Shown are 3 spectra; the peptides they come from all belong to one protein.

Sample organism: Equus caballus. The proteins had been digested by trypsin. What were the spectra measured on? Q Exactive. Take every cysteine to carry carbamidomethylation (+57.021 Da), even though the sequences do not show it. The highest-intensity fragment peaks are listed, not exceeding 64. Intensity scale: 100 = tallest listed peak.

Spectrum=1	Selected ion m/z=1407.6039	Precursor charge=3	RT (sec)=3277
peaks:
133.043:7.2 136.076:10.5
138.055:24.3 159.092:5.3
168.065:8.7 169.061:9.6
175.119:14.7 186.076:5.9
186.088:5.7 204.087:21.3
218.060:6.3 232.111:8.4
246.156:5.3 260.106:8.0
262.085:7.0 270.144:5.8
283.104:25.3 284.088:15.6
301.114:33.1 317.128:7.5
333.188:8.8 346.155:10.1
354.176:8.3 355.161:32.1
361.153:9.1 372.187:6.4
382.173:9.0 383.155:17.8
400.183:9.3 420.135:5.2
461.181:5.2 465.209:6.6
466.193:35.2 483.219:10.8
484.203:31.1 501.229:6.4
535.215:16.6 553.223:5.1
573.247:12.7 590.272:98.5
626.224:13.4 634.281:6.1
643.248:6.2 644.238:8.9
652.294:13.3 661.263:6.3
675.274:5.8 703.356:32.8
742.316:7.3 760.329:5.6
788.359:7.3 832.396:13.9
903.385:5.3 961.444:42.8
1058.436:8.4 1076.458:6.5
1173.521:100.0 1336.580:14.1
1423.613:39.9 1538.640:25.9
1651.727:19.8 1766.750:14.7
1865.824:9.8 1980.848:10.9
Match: QGDVTCVCGVGWAGDGYICGKDVDIDSYPDEELPCSAR
Match probability: 0.99
Next best: none found
Peak labels: 175.12 = y1, 246.16 = y2, 333.19 = y3, 590.27 = y5, 703.36 = y6, 832.40 = y7, 961.44 = y8, 1173.52 = y10, 1336.58 = y11, 1423.61 = y12, 1538.64 = y13, 1651.73 = y14, 1766.75 = y15, 1865.82 = y16, 1980.85 = y17, 186.09 = b2, 301.11 = b3, 400.18 = b4, 501.23 = b5, 661.26 = b6, 760.33 = b7, 1076.46 = b10, 573.25 = y5-NH3, 169.06 = b2-NH3, 283.10 = b3-H2O, 284.09 = b3-NH3, 382.17 = b4-H2O, 383.16 = b4-NH3, 483.22 = b5-H2O, 484.20 = b5-NH3, 643.25 = b6-H2O, 644.24 = b6-NH3, 742.32 = b7-H2O, 1058.44 = b10-H2O, 372.19 = a4, 218.06 = internal CG, 232.11 = internal CV-CO, 260.11 = internal CV, 262.09 = internal TC, 317.13 = internal VCG, 346.16 = internal CGK, 361.15 = internal VTC, 420.14 = internal CVC, 461.18 = internal CGKD, 133.04 = C(cam) immonium, 136.08 = Y immonium, 159.09 = W immonium

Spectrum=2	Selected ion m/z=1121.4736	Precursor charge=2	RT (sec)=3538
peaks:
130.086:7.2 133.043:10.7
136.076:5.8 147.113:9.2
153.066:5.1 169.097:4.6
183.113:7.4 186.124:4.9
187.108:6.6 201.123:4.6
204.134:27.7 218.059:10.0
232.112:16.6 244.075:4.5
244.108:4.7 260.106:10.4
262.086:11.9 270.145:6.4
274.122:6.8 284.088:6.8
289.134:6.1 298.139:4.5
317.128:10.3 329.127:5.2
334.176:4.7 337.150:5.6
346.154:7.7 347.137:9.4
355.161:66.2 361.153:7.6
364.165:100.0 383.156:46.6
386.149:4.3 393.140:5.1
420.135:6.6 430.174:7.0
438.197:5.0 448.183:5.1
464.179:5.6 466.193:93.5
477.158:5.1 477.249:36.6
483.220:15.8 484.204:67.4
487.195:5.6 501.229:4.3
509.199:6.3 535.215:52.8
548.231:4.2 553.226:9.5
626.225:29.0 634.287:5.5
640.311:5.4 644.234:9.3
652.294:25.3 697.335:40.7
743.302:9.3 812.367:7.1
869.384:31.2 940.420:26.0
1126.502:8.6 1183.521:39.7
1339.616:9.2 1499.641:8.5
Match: [-17.0265]-QGDVTCVCGVGWAGDGYICGK
Match probability: 0.99
Next best: none found
Peak labels: 147.11 = y1, 204.13 = y2, 364.17 = y3, 477.25 = y4, 640.31 = y5, 697.34 = y6, 812.37 = y7, 869.38 = y8, 940.42 = y9, 1126.50 = y10, 1183.52 = y11, 1339.62 = y13, 1499.64 = y14, 284.09 = b3, 383.16 = b4, 484.20 = b5, 644.23 = b6, 743.30 = b7, 130.09 = y1-NH3, 186.12 = y2-H2O, 187.11 = y2-NH3, 346.15 = y3-H2O, 347.14 = y3-NH3, 466.19 = b5-H2O, 626.23 = b6-H2O, 355.16 = a4, 183.11 = internal VT-H2O, 201.12 = internal VT, 218.06 = internal CG, 232.11 = internal CV-CO, 244.08 = internal TC-H2O, 244.11 = internal GW, 260.11 = internal CV, 262.09 = internal TC, 274.12 = internal IC, 317.13 = internal VCG, 334.18 = internal GYI, 361.15 = internal VTC, 393.14 = internal GDGY, 420.14 = internal CVC, 430.17 = internal WAGD, 477.16 = internal CVCG, 133.04 = C(cam) immonium, 136.08 = Y immonium

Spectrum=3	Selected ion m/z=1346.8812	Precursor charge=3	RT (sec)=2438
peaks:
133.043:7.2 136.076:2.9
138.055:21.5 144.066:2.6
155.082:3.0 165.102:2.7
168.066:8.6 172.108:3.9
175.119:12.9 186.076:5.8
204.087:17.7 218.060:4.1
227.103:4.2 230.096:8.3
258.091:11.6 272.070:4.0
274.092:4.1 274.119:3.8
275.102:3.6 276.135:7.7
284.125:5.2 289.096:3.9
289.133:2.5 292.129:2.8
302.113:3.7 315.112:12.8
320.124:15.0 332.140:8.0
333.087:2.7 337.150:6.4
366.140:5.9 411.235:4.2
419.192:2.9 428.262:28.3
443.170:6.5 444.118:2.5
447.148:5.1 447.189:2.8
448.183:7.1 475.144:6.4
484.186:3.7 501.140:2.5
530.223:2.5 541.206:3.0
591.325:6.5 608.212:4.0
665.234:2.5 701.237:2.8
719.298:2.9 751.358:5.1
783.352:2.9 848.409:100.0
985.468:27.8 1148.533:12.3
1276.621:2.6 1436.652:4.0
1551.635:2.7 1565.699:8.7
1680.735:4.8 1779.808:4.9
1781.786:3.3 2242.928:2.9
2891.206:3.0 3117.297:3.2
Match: DGFQCGPCPEGYTGNGVTCSDVDECKYHPCYPGVR
Match probability: 0.99
Next best: none found
Peak labels: 175.12 = y1, 428.26 = y4, 591.33 = y5, 751.36 = y6, 848.41 = y7, 985.47 = y8, 1148.53 = y9, 1276.62 = y10, 1436.65 = y11, 1565.70 = y12, 783.35 = y12++, 1680.74 = y13, 1779.81 = y14, 2242.93 = y18, 2891.21 = y25, 3117.30 = y27, 320.12 = b3, 448.18 = b4, 608.21 = b5, 665.23 = b6, 411.24 = y4-NH3, 302.11 = b3-H2O, 292.13 = a3, 155.08 = internal GP, 218.06 = internal CG, 227.10 = internal PE, 230.10 = internal PC-CO, 258.09 = internal PC, 276.14 = internal FQ, 284.13 = internal PEG, 289.10 = internal QC, 289.13 = internal CK, 315.11 = internal CGP, 443.17 = internal QCGP, 447.19 = internal PEGY, 475.14 = internal CGPC, 484.19 = internal PCPE, 541.21 = internal PCPEG, 133.04 = C(cam) immonium, 136.08 = Y immonium

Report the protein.
Thrombospondin-4 (THBS4, F7E0P3).

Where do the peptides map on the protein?
DGFQCGPCPEGYTGNGVTCSDVDECKYHPCYPGVR (306-340), QGDVTCVCGVGWAGDGYICGK (443-463), QGDVTCVCGVGWAGDGYICGKDVDIDSYPDEELPCSAR (443-480).

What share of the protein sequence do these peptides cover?
73 out of 961 residues (8%).